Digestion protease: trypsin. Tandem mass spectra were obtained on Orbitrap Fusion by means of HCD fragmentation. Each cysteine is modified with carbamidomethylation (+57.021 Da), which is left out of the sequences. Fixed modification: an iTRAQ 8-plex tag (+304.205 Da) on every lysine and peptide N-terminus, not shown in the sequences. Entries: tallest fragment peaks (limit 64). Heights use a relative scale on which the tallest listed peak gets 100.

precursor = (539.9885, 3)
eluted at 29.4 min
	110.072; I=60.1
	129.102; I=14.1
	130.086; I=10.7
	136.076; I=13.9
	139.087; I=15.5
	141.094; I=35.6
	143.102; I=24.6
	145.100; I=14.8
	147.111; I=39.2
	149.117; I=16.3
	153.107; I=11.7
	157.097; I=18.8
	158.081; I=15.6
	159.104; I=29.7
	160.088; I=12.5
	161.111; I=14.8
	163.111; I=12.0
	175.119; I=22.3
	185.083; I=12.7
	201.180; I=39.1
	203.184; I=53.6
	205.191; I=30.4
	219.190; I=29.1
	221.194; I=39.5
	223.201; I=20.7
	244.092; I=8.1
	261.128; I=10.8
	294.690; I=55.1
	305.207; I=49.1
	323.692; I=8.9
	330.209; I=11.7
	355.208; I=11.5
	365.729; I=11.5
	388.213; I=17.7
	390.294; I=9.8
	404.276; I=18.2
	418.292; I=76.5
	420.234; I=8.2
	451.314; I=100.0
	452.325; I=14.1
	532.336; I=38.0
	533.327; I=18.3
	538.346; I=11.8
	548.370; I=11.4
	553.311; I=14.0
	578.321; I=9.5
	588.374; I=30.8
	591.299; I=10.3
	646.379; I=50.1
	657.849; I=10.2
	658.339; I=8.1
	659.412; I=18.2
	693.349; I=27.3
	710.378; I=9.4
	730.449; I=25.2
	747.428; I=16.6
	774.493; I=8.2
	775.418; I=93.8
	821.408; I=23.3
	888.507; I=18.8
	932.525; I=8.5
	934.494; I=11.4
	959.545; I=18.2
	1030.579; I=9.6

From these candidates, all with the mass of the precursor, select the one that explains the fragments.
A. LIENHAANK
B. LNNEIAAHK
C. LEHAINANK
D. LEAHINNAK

Answer: B, LNNEIAAHK. Matches (b and y ions) = 2 for A, 14 for B, 2 for C and 2 for D.

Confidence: confident
Peaks accounted for: [(110.07, "immonium H"), (244.09, "int. NE"), (294.69, "y2^2+"), (330.21, "y3^2+"), (365.73, "y4^2+"), (390.29, "a1"), (418.29, "b1"), (451.31, "y1"), (532.34, "b2"), (588.37, "y2"), (646.38, "b3"), (659.41, "y3"), (730.45, "y4"), (747.43, "a4"), (775.42, "b4"), (888.51, "b5"), (959.55, "b6"), (1030.58, "b7")]